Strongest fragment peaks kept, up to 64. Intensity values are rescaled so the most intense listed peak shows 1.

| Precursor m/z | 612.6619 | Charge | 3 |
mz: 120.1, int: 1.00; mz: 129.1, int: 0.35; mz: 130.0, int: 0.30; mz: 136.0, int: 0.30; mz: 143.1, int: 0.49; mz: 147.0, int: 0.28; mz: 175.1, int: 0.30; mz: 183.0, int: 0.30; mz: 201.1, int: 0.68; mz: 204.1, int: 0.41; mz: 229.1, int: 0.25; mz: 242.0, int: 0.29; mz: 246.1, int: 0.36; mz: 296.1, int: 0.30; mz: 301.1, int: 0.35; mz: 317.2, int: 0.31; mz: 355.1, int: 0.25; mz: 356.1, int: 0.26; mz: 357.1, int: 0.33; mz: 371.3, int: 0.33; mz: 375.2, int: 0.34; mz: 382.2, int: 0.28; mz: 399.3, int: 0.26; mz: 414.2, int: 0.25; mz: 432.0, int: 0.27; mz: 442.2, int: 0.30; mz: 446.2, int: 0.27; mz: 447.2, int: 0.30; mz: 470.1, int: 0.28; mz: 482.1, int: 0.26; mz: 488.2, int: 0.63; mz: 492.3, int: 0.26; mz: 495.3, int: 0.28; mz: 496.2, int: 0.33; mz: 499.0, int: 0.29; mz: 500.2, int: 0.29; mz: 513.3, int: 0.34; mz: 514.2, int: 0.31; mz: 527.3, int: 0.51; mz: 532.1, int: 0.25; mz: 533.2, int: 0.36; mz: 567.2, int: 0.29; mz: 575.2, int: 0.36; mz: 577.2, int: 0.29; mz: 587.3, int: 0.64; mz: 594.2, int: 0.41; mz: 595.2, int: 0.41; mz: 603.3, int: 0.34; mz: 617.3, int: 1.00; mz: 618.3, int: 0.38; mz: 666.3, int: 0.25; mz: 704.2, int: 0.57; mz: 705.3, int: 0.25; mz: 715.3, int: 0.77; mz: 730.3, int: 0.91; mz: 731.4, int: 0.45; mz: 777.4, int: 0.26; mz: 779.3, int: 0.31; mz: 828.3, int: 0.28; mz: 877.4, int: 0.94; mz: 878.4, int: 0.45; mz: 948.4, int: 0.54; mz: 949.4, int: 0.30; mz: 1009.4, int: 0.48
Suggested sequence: LSIGAASC(cam)QAFISNVLGK
Confidence: secure, 99%
Next best: none in contention
Elemental formula: C80H134N22O25S; Calculated mass: 1834.9611 Da; Backbone bonds with an ion: 10 of 17; Species: Exaiptasia diaphana
Fragment annotation:
mz: 120.1, int: 1.00 "immonium F"; mz: 129.1, int: 0.35 "?"; mz: 130.0, int: 0.30 "?"; mz: 136.0, int: 0.30 "?"; mz: 143.1, int: 0.49 "?"; mz: 147.0, int: 0.28 "y_1"; mz: 175.1, int: 0.30 "?"; mz: 183.0, int: 0.30 "b_2-H2O"; mz: 201.1, int: 0.68 "b_2"; mz: 204.1, int: 0.41 "y_2"; mz: 229.1, int: 0.25 "?"; mz: 242.0, int: 0.29 "?"; mz: 246.1, int: 0.36 "?"; mz: 296.1, int: 0.30 "b_3-H2O"; mz: 301.1, int: 0.35 "?"; mz: 317.2, int: 0.31 "y_3"; mz: 355.1, int: 0.25 "?"; mz: 356.1, int: 0.26 "?"; mz: 357.1, int: 0.33 "?"; mz: 371.3, int: 0.33 "?"; mz: 375.2, int: 0.34 "?"; mz: 382.2, int: 0.28 "?"; mz: 399.3, int: 0.26 "y_4-NH3"; mz: 414.2, int: 0.25 "a_5"; mz: 432.0, int: 0.27 "?"; mz: 442.2, int: 0.30 "b_5"; mz: 446.2, int: 0.27 "?"; mz: 447.2, int: 0.30 "?"; mz: 470.1, int: 0.28 "?"; mz: 482.1, int: 0.26 "?"; mz: 488.2, int: 0.63 "?"; mz: 492.3, int: 0.26 "?"; mz: 495.3, int: 0.28 "b_6-H2O"; mz: 496.2, int: 0.33 "?"; mz: 499.0, int: 0.29 "?"; mz: 500.2, int: 0.29 "?"; mz: 513.3, int: 0.34 "b_6"; mz: 514.2, int: 0.31 "?"; mz: 527.3, int: 0.51 "?"; mz: 532.1, int: 0.25 "?"; mz: 533.2, int: 0.36 "?"; mz: 567.2, int: 0.29 "?"; mz: 575.2, int: 0.36 "?"; mz: 577.2, int: 0.29 "?"; mz: 587.3, int: 0.64 "?"; mz: 594.2, int: 0.41 "?"; mz: 595.2, int: 0.41 "?"; mz: 603.3, int: 0.34 "?"; mz: 617.3, int: 1.00 "y_6"; mz: 618.3, int: 0.38 "y_6 13C"; mz: 666.3, int: 0.25 "?"; mz: 704.2, int: 0.57 "?"; mz: 705.3, int: 0.25 "?"; mz: 715.3, int: 0.77 "?"; mz: 730.3, int: 0.91 "y_7"; mz: 731.4, int: 0.45 "y_7 13C"; mz: 777.4, int: 0.26 "?"; mz: 779.3, int: 0.31 "?"; mz: 828.3, int: 0.28 "?"; mz: 877.4, int: 0.94 "y_8"; mz: 878.4, int: 0.45 "y_8 13C"; mz: 948.4, int: 0.54 "y_9"; mz: 949.4, int: 0.30 "y_9 13C"; mz: 1009.4, int: 0.48 "?"

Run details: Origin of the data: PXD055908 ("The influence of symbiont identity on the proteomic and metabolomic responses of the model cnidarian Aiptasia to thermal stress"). Biological source: Exaiptasia diaphana. Sample details: material: host tissue fraction (symbionts removed). Proteolysis: trypsin. Acquired on Orbitrap Fusion Lumos with HCD. The fragment scans are low resolution (about ±0.5 m/z).